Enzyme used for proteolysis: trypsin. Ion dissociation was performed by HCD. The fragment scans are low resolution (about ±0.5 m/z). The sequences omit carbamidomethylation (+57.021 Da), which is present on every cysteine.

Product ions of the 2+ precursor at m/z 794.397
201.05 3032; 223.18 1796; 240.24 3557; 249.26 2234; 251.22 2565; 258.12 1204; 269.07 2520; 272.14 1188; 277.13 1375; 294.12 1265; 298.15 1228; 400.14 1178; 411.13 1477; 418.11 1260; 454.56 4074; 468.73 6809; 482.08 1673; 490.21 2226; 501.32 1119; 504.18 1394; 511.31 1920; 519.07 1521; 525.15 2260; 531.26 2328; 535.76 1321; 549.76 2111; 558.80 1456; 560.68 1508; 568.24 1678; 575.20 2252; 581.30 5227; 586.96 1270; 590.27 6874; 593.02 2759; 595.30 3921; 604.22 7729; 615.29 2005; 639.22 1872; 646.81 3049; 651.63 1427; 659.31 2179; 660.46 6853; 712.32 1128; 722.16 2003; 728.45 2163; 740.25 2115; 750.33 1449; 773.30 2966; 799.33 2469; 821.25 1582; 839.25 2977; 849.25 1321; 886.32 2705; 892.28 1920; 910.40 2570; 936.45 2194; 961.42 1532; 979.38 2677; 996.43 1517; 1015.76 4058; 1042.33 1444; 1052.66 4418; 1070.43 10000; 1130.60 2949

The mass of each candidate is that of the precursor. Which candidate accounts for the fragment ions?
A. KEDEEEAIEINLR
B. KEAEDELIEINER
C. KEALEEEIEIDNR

Pick B, KEAEDELIEINER.

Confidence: very strong, 99%
Fragment annotation: 418.11: y3 +NER | 531.26: y4 +I | 660.46: y5 +E | 773.30: y6 +I | 886.32: y7 +L | 1015.76: y8 +E | 1130.60: y9 +D | 258.12: b2 +KE | 240.24: b2-H2O | 910.40: b8-H2O